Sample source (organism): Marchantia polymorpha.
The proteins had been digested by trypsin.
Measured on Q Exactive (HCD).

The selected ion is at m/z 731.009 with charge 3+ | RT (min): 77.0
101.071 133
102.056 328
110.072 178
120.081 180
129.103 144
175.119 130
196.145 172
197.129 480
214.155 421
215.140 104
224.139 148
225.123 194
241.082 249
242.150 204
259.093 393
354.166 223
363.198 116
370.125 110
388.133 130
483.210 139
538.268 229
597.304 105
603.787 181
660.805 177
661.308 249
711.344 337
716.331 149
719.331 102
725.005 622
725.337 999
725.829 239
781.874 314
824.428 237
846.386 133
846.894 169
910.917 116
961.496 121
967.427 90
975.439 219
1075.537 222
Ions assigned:
ion	m/z
y1	175.12
y3	363.20
y5	597.30
y6	711.34
y7	824.43
y8	961.50
y10	1075.54
y10(2+)	538.27
y11(2+)	603.79
y12(2+)	660.81
y13(2+)	725.34
y14(2+)	781.87
y15(2+)	846.39
y16(2+)	910.92
y17(2+)	975.44
b2	242.15
y13-18(2+)	716.33
b2-18	224.14
b2-17	225.12
b3-17	354.17
b4-17	483.21
b8-18	967.43
a1	101.07
a2	214.16
parent-18(3+)	725.01
int. EE-18	241.08
int. EE	259.09
int. EEE-18	370.13
int. EEE	388.13
E immonium	102.06
H immonium	110.07
y12(2+)+i	661.31
y15(2+)+i	846.89
Putative IDs:
* QLEEEIENMGGHLNAYTSR: confident
Modified residues: none
Elemental formula: C91H143N27O34S
Cleavages seen: 14 of 18
Species: Marchantia polymorpha
Residues whose order the peaks leave open: Q1-L2, A15-Y16, T17-S18